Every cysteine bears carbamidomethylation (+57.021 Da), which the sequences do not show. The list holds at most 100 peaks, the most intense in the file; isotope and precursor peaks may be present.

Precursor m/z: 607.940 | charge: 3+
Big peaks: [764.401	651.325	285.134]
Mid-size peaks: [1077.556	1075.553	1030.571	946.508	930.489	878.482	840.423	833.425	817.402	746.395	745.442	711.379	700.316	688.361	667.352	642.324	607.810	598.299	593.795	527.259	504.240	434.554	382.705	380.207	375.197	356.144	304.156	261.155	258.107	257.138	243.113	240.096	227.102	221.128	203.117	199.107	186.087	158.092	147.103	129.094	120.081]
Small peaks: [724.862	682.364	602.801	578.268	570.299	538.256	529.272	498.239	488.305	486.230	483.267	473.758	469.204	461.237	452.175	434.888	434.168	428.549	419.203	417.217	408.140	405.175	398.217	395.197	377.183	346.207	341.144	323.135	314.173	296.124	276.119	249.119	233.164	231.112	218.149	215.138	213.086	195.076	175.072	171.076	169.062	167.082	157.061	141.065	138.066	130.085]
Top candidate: SSTFPEELS(+79.97)PPSHQAK
Assignment confidence: near certain
Alternative assignments: none close
Modified residues: phosphorylation on S9
Chemical formula: C76H117N20O30P
Protein: Nuclear mitotic apparatus protein 1 (NUMA1, Q14980)
Residues: 161-176
Neutral mass: 1820.798 Da
Specificity: one end was not made by the enzyme
Marked peaks:
mz,ion
120.081,F immonium
130.085,y1-NH3
157.061,b2-H2O
175.072,b2
218.149,y2
258.107,b3-H2O
276.119,b3
346.207,y3
356.144,int. PEE
382.705,y7++
405.175,b4-H2O
417.217,y8-H3PO4++
419.203,int. PPSH
473.758,y9-H3PO4++
483.267,y4
570.299,y5
578.268,y10-H2O++
602.801,y11-H3PO4++
651.325,y12-H3PO4++
667.352,y6
700.316,y12++
724.862,y13-H3PO4++
746.395,y7-H2O
764.401,y7
833.425,y8-H3PO4
946.508,y9-H3PO4
1075.553,y10-H3PO4

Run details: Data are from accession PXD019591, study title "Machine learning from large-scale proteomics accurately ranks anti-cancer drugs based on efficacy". Sample: Homo sapiens. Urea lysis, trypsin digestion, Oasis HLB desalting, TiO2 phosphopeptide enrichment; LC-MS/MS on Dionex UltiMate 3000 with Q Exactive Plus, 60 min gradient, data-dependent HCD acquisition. The peptides come from proteins digested with trypsin. Mass spectrometer used: Q Exactive Plus.